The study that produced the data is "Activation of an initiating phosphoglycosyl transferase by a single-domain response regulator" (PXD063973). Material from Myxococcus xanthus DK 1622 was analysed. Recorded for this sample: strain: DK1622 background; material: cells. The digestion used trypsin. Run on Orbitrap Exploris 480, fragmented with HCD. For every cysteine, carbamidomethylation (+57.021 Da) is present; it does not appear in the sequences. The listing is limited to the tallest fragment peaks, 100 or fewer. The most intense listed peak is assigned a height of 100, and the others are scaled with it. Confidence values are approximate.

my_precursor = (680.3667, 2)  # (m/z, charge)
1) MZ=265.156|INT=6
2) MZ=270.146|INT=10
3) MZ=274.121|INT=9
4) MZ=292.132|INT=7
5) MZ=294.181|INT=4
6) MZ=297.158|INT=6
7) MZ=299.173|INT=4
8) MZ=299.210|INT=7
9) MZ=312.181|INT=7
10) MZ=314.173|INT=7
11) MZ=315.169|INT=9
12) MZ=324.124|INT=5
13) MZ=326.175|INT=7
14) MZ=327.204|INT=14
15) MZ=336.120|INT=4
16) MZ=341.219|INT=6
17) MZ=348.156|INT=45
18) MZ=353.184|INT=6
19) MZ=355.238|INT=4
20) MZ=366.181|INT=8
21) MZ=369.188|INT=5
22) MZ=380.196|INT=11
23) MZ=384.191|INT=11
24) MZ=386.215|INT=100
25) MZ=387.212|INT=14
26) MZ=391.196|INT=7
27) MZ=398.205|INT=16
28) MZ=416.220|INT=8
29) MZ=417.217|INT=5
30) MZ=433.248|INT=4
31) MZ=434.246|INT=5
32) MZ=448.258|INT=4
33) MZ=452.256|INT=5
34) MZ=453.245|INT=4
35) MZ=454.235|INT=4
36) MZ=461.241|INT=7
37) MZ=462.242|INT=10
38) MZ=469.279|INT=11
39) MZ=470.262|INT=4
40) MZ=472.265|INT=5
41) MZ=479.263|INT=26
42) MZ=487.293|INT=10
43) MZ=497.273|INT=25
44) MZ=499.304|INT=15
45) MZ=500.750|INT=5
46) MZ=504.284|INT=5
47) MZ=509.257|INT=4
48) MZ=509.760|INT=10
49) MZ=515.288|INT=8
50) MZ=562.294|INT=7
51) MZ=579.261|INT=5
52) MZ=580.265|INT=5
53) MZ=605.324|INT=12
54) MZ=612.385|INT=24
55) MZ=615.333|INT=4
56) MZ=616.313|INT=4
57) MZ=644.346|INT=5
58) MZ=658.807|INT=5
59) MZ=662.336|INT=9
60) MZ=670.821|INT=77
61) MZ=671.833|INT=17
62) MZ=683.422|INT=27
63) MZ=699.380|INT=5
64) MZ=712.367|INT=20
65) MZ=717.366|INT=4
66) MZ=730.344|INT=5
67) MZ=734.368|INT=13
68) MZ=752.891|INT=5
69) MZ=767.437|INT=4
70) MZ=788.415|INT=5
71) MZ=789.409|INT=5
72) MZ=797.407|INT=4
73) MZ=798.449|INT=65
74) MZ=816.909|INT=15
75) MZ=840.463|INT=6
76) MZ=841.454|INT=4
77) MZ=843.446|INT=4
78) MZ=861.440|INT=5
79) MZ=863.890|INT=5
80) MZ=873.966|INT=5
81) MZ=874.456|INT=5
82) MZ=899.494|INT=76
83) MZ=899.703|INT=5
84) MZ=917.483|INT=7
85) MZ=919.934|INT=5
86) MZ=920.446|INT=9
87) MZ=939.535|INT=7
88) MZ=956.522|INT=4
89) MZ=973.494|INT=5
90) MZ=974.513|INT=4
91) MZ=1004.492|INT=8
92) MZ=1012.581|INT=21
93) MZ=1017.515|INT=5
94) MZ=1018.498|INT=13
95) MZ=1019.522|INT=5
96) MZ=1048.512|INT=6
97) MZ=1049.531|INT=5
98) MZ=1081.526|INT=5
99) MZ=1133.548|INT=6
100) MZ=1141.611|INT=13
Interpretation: FAELTN(+0.98)ALIPGGR (99%)
Mods: deamidation on N6
Molecular formula: C61H98N16O19
Theoretical neutral mass: 1358.7194 Da
Precursor mass error: -0.4 ppm
Intensity explained: 39%
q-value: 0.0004
From protein: Uncharacterized protein (MXAN_4293, Q1D4F5)
Protein positions: 24-36
Neutral mass: 1358.719 Da
Residues whose order the peaks leave open: F1-A2, P10-R13
Fragment ions: {"386.215": "y4", "499.304": "y5", "612.385": "y6", "683.422": "y7", "798.449": "y8", "899.494": "y9", "1012.581": "y10", "1141.611": "y11", "348.156": "b3", "461.241": "b4", "562.294": "b5", "861.440": "b8", "974.513": "b9", "369.188": "y4-NH3", "730.344": "b7-H2O", "956.522": "b9-H2O", "433.248": "a4", "314.173": "int. AEL"}